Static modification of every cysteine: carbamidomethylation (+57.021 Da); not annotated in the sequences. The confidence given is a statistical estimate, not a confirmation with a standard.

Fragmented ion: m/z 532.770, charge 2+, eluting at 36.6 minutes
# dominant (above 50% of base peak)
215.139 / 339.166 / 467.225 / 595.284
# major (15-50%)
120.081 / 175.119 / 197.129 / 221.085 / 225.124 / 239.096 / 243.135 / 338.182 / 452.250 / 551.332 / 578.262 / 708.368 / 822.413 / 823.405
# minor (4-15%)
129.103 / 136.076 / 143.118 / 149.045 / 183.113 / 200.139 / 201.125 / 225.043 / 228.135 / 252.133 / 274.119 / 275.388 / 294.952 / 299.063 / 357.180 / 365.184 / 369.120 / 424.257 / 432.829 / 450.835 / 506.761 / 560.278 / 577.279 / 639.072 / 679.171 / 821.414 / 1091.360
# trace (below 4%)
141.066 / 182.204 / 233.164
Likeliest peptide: ELNLQEYR, probability 0.90
Monoisotopic mass: 1063.5298 Da
Protein: Low-density lipoprotein receptor-related protein 6 (LRP6, O75581)
Protein positions: 1196-1203
Taxon: Homo sapiens
Precursor neutral mass: 1063.525 Da
Residues whose order the peaks leave open: E1-L2
Ion assignments:
175.119	y1
338.182	y2
467.225	y3
595.284	y4
708.368	y5
822.413	y6
243.135	b2
357.180	b3
577.279	y4-H2O
578.262	y4-NH3
225.124	b2-H2O
339.166	b3-H2O
452.250	b4-H2O
215.139	a2
200.139	internal-LN-CO
228.135	internal-LN
136.076	immonium Y

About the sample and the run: The material is from Homo sapiens. Proteolysis: trypsin. The technique used to fragment the peptides was HCD.